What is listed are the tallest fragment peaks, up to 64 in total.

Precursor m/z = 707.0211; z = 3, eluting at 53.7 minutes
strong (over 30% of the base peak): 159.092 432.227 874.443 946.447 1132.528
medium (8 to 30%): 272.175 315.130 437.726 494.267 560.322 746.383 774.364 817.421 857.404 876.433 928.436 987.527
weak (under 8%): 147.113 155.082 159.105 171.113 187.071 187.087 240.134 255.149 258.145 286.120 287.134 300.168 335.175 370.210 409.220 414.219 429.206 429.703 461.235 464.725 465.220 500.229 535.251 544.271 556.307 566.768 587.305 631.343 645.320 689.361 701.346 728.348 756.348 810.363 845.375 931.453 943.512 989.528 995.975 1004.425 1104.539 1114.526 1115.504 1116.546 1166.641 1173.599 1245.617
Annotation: y1 (147.113); y3 (335.175); y4 (432.227); y5 (560.322); y6 (689.361); y7 (746.383); y8 (817.421); y8(2+) (409.220); y9 (874.443); y9(2+) (437.726); y10 (987.527); y10(2+) (494.267); y11 (1173.599); y11(2+) (587.305); y18(2+) (931.453); y19(2+) (995.975); b2 (258.145); b5 (544.271); b6 (645.320); b7 (774.364); b9 (946.447); b10 (1132.528); b10(2+) (566.768); b11 (1245.617); y4-H2O (414.219); b2-H2O (240.134); b7-H2O (756.348); b8-H2O (857.404); b8-H2O(2+) (429.206); b8-NH3(2+) (429.703); b9-H2O (928.436); b9-H2O(2+) (464.725); b9-NH3(2+) (465.220); b10-H2O (1114.526); b10-NH3 (1115.504); a10 (1104.539); parent-NH3(3+) (701.346); internal PG (155.082); internal IG (171.113); internal GE (187.071); internal WI-CO (272.175); internal PGM (286.120); internal SAQ (287.134); internal WI (300.168); internal GAGE (315.130); W immonium (159.092)
Putative peptide: KESAQTETAWIGAGEKPGMK
Chance of being right: 0.99
PTMs: none
Calculated mass: 2118.0416 Da
Error: -0.0 ppm
Intensity explained: 90%
Bond coverage: 15 of 19
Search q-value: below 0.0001
Protein: Gelsolin-like domain-containing protein (NEMVEDRAFT_v1g243391, A7S7K4)
Location: 30-49
Taxon: Nematostella vectensis
Observed mass: 2118.041 Da
Stretches of unproven order: S3-Q5, T8-A9, G18-M19

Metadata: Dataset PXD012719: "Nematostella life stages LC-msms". Source species: Nematostella vectensis. Peptides were produced with trypsin as the protease. Data were collected with HCD fragmentation on Q Exactive.